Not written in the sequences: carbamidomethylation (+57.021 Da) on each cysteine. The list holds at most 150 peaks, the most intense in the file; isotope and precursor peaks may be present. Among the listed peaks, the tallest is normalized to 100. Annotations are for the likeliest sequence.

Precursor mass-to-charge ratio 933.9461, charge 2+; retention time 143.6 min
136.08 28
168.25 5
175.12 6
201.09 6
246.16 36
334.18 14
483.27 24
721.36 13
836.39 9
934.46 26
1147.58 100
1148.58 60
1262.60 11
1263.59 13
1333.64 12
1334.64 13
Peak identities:
y11+ 1147.58
y11+ isotope 1148.58
y2+ 246.16
Imm-Y 136.08
b3+ 334.18
y13+ isotope 1334.64
y7+ 721.36
y13+ 1333.64
y12+ 1262.60
y8+ 836.39
internal-AE 201.09
y1+ 175.12
Sequence: LGYAEADPTLDVGGFDAR [90%]
Molecular formula: C82H123N21O29
Calculated mass: 1865.8796 Da
Error: -1.0 ppm
Explained intensity: 82%
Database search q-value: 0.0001

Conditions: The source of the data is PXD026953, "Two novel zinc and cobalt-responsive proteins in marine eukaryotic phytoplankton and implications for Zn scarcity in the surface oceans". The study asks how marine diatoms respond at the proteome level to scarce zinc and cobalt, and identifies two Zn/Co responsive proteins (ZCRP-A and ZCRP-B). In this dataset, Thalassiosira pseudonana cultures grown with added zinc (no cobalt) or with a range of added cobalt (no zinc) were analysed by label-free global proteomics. enzyme=trypsin. The experiment used Q Exactive as its mass spectrometer.